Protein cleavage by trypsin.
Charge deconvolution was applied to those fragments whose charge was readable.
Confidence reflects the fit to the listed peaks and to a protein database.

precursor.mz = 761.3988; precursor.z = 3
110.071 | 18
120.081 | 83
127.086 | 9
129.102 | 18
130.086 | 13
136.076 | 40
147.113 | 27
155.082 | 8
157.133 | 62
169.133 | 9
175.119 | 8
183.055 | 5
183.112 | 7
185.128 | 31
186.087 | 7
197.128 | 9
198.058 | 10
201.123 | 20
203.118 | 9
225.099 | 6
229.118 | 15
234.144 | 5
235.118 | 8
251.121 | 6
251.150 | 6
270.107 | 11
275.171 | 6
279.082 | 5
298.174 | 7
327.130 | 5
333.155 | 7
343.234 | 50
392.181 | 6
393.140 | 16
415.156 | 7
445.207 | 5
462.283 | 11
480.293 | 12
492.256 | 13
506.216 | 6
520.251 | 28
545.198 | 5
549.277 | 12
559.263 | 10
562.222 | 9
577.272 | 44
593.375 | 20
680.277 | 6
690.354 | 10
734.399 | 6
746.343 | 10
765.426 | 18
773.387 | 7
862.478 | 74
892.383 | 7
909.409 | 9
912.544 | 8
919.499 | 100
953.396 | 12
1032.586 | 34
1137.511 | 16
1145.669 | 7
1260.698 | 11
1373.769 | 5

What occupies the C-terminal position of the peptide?
Lysine, written K.

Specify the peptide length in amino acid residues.
Peptide length = 21 residues.

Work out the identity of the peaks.
147.113 (y1); 343.234 (y3); 480.293 (y4); 593.375 (y5); 765.426 (y7); 862.478 (y8); 919.499 (y9); 1032.586 (y10); 1145.669 (y11); 1260.698 (y12); 1373.769 (y13); 185.128 (b2); 746.343 (b7); 909.409 (b8); 1137.511 (b10); 129.102 (y1-H2O); 130.086 (y1-NH3); 462.283 (y4-H2O); 892.383 (b8-NH3); 157.133 (a2); 127.086 (int GP-CO); 155.082 (int GP); 169.133 (int PV-CO); 186.087 (int GQ); 197.128 (int PV); 201.123 (int ID-CO); 229.118 (int ID); 235.118 (int HP); 251.150 (int LH); 270.107 (int PGD); 327.130 (int GPGD); 333.155 (int FGQ); 392.181 (int DYI); 393.140 (int NDY); 415.156 (int GQND); 520.251 (int PGDLH); 110.071 (imm. H); 120.081 (imm. F); 136.076 (imm. Y)

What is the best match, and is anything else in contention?
ALFGQNDYIDILGPGDLHPVK
Confidence: firm, 99%

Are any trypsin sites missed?
Missed cleavages: none.

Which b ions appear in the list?
b2, b7, b8 and b10.